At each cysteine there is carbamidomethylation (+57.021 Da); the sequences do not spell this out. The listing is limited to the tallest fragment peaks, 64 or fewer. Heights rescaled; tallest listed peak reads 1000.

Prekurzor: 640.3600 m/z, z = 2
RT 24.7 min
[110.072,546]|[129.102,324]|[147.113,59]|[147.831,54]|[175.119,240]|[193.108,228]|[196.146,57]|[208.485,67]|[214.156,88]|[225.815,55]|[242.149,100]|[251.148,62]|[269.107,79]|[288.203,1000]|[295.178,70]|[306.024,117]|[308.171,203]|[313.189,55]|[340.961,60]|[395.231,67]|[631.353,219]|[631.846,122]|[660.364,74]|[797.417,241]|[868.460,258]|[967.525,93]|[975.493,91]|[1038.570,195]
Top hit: QLAVAHEKDIR
ID confidence: near certain
Lower-ranked matches: none close
Modified residues: none | Formula: C55H94N18O17 | Monoisotopic mass: 1278.7044 Da | Precursor error: +0.8 ppm | Share of listed intensity explained: 76% | Bond coverage: 7 of 10 | Protein match: Electron transfer flavoprotein-ubiquinone oxidoreductase, mitochondrial (ETFDH, Q16134) | Protein's organism: Homo sapiens | Precursor neutral mass: 1278.705 Da | Stretches of unproven order: Q1-L2, E7-D9
Interpreted peaks:
288.203  y2
110.072  immonium H
868.460  y7
797.417  y6
175.119  y1
631.353  prec-H2O²⁺
308.171  internal VAH
1038.570  y9
631.846  prec-NH3²⁺
242.149  b2
967.525  y8
975.493  b9-NH3
214.156  a2
660.364  y5
295.178  b3-H2O
395.231  b4-NH3
313.189  b3

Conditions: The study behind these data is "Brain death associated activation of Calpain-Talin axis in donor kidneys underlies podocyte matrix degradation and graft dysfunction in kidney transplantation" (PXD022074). Sample organism: Homo sapiens. Experimental condition: run type: fraction series; material: kidney cortex biopsy, pooled; fraction: gel slice 12. The proteins were cleaved with trypsin. These spectra were measured on Q Exactive HF.